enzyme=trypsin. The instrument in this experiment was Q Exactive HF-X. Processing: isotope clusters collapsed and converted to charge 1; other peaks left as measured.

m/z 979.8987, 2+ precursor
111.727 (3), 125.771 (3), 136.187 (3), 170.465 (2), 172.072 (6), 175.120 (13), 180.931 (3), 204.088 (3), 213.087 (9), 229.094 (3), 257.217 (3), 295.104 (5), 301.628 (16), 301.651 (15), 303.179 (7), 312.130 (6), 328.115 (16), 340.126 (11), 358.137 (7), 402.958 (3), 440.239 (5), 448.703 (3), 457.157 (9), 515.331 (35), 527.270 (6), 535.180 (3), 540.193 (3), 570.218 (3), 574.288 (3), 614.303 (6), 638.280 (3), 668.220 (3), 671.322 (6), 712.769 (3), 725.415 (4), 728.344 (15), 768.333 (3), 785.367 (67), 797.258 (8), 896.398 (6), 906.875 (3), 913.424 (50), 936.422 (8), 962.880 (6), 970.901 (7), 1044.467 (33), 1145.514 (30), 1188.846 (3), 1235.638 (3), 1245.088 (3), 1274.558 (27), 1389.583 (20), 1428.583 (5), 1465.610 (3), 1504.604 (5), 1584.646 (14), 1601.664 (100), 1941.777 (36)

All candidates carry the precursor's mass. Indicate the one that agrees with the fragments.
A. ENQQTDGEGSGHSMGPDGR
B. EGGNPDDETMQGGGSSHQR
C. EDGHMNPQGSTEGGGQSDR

Option B, EGGNPDDETMQGGGSSHQR.

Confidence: 0.99
Explained peaks:
172.07,int. GN
175.12,y1
213.09,int. PD
229.09,int. GGN
303.18,y2
312.13,int. SSH
328.12,int. PDD
340.13,b4-18
358.14,b4
440.24,y3
448.70,y9-17^2
457.16,int. PDDE
527.27,y4
570.22,b6
614.30,y5
668.22,b7-17
671.32,y6
728.34,y7
768.33,y8-17
785.37,y8
797.26,b8-17
896.40,y9-17
906.88,y18-17^2
913.42,y9
970.90,precursor-18^2
1044.47,y10
1145.51,y11
1274.56,y12
1389.58,y13
1504.60,y14
1584.65,y15-17
1601.66,y15